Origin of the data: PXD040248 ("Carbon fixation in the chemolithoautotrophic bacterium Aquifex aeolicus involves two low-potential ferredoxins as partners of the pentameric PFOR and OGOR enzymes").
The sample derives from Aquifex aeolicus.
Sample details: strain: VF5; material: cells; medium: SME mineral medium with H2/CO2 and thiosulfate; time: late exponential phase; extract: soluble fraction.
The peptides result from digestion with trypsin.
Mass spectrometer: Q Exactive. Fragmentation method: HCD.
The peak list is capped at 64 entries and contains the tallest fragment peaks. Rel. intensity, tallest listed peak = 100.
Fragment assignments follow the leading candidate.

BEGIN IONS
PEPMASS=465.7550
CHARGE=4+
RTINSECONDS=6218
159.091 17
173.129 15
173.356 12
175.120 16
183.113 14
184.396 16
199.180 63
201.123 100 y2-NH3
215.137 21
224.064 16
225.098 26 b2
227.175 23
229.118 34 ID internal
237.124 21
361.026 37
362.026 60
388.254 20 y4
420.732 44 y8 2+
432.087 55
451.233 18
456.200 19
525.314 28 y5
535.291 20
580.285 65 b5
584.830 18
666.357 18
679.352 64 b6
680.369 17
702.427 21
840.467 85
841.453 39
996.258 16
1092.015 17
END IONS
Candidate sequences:
#1 SHQLNVIDISDLHGIAK - 90%
Modified residues: none | Monoisotopic mass: 1858.9901 Da | Mass error: +0.4 ppm | Intensity explained: 36% | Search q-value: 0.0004 | Protein match: Helicase HerA barrel domain-containing protein (aq_1682, O67593) | Protein positions: 379-395 | Species: Aquifex aeolicus | Neutral mass: 1858.991 Da | Order not fixed by the main ion series: S1-H2, Q3-N5, I7-I9, S10-L12, G14-K17